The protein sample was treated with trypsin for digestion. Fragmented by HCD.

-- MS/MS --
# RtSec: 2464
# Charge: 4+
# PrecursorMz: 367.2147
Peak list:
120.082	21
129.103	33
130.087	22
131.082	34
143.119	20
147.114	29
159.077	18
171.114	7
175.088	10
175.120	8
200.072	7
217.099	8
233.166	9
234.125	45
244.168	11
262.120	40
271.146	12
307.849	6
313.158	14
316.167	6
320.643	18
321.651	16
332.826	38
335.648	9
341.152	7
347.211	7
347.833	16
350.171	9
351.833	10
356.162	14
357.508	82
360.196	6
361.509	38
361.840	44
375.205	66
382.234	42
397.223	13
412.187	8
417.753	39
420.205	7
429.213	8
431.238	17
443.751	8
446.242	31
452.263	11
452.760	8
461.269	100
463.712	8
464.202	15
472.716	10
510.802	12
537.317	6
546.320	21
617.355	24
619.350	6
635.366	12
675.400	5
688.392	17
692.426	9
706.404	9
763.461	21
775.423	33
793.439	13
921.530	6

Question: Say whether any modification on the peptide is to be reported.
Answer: The answer is no.

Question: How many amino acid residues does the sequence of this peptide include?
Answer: A total of 13 residues.

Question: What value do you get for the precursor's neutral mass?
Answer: 1464.830 Da, found by subtracting 1.00728 from the m/z and multiplying the difference by 4.

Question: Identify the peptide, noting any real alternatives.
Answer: NFIAVSAANRFKK (0.99)

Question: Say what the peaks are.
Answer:
120.082,imm(F)
129.103,y1-18
130.087,y1-17
131.082,int(SA-28)
143.119,int(AV-28)
147.114,y1
159.077,int(SA)
171.114,int(AV)
234.125,a2
262.120,b2
307.849,y8^3+
347.211,a3
375.205,b3
382.234,y6^2+
417.753,y7^2+
429.213,b4-17
446.242,b4
452.263,y8-18^2+
452.760,y8-17^2+
461.269,y8^2+
510.802,y9^2+
537.317,y10-18^2+
546.320,y10^2+
675.400,y5-17
692.426,y5
763.461,y6
921.530,y8

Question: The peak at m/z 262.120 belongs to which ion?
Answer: m/z 262.120 is assigned as b2, that is, the first 2 residues (NF), charge 1+.

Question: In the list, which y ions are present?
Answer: y1, y5, y6, y7, y8, y9 and y10.

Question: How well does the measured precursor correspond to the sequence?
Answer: The computed m/z is 367.2123; the error is therefore +6.5 ppm.